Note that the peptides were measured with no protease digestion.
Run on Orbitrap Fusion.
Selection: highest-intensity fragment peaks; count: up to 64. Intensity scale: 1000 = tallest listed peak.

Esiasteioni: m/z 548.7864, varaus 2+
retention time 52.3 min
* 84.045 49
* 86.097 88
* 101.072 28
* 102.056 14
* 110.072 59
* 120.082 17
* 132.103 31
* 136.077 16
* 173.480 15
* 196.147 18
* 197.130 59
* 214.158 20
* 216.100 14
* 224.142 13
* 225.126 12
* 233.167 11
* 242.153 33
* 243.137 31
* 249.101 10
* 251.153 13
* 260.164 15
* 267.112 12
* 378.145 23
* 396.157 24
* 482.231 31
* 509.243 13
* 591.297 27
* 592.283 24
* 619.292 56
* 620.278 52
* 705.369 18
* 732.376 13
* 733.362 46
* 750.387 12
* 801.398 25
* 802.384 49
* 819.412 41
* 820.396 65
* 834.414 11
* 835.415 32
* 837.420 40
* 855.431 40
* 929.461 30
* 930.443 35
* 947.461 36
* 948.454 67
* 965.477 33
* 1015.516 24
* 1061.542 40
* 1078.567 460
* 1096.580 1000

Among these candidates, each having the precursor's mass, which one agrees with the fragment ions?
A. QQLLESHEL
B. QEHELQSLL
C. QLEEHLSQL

Option C.

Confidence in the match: high, 99%
Identified fragments:
ion	m/z
y1	132.10
y2	260.16
y7	855.43
b2	242.15
b6	750.39
b7	837.42
b8	965.48
y2-NH3	243.14
b2-H2O	224.14
b2-NH3	225.13
b4-H2O	482.23
b5-H2O	619.29
b5-NH3	620.28
b6-H2O	732.38
b6-NH3	733.36
b7-H2O	819.41
b7-NH3	820.40
b8-H2O	947.46
b8-NH3	948.45
a1	101.07
a2	214.16
prec	1096.58
internal EEH-H2O	378.15
internal EEH	396.16
internal LEEH	509.24
Imm-E-H2O	84.05
Imm-L/I	86.10
Imm-E	102.06
Imm-H	110.07